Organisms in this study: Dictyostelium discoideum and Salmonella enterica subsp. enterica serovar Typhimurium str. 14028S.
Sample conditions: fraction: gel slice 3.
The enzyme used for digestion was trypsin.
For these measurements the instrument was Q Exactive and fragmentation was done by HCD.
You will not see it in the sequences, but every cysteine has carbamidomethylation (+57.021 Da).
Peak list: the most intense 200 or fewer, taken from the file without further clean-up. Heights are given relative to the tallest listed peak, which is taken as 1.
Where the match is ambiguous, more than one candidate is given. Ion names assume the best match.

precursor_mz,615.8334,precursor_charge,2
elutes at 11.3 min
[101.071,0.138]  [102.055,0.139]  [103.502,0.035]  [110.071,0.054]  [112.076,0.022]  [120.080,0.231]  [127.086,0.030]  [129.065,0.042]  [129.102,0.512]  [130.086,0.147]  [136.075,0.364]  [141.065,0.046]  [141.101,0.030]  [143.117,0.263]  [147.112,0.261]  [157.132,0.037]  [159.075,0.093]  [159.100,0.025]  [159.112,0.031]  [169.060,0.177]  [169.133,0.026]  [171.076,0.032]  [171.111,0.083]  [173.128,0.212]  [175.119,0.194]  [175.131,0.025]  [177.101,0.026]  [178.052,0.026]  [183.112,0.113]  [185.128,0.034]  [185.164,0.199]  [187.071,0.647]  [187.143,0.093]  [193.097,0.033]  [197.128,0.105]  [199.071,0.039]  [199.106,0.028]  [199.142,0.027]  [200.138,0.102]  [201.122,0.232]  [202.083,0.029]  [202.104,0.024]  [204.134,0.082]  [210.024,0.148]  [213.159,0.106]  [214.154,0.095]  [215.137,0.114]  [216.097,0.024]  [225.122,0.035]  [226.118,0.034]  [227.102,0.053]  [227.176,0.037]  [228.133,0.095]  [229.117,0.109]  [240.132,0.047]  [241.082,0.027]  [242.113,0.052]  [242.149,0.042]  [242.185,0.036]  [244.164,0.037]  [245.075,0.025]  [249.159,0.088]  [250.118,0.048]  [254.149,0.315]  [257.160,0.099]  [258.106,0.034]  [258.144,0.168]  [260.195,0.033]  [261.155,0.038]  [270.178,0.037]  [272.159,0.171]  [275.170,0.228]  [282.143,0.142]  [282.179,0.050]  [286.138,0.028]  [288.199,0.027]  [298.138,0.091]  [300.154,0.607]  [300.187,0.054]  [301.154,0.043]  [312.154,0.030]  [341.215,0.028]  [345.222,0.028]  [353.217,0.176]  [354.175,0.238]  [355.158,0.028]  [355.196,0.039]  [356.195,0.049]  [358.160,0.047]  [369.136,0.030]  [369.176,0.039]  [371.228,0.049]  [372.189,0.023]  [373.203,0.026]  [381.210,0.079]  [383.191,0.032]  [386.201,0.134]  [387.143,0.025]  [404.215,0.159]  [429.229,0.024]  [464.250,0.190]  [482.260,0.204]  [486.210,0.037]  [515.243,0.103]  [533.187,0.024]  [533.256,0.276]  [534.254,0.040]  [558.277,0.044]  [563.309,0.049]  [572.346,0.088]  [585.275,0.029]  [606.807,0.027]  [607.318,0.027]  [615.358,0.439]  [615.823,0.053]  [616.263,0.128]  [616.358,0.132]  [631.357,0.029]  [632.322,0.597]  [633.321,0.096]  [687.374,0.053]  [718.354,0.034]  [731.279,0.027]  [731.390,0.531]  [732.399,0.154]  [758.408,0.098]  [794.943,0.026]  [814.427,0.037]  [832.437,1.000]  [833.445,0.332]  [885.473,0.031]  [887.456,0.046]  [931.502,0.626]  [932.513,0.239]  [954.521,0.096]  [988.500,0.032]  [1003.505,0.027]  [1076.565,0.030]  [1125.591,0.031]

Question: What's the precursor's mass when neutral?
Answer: 1229.652 Da = 2 × (m/z − 1.00728).

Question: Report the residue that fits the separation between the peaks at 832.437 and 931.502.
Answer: Taking the difference yields 99.065, in agreement with valine (V), residue mass 99.068.

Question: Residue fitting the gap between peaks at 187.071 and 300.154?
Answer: For a gap of 113.083, the match is leucine or isoleucine (L/I), with residue mass 113.084.

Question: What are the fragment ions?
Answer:
  147.112 y1+
  275.170 y2+
  404.215 y3+
  533.256 y4+
  632.322 y5+
  731.390 y6+
  832.437 y7+
  931.502 y8+
  187.071 b2+
  300.154 b3+
  129.102 y1-H2O+
  130.086 y1-NH3+
  257.160 y2-H2O+
  258.144 y2-NH3+
  386.201 y3-H2O+
  515.243 y4-H2O+
  814.427 y7-H2O+
  169.060 b2-H2O+
  282.143 b3-H2O+
  381.210 b4-H2O+
  482.260 b5-H2O+
  102.055 a1+
  159.075 a2+
  272.159 a3+
  607.318 parent-NH3++
  143.117 int(GI-CO)
  171.111 int(GI)
  173.128 int(VT-CO)
  183.112 int(VT-H2O)
  185.164 int(IV-CO)
  199.142 int(VV)
  201.122 int(VT)
  213.159 int(IV)
  229.117 int(VE)
  258.106 int(EQ)
  270.178 int(GIV)
  358.160 int(VEE)
  371.228 int(GIVT)
  429.229 int(TVVE)
  101.071 imm. Q
  633.321 y5+ iso1
  732.399 y6+ iso1
  833.445 y7+ iso1
  932.513 y8+ iso1

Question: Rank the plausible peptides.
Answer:
* EGIVTVVEEQK: confident

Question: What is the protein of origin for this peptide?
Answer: Ubiquitin-like modifier-activating enzyme 1 (uba1, Q55C16, Dictyostelium discoideum), residues 193 to 203.

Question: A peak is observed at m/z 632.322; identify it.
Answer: mz=632.322; ion=y5+; description=the last 5 residues (VEEQK), charge 1+

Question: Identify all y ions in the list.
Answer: y1, y2, y3, y4, y5, y6, y7 and y8.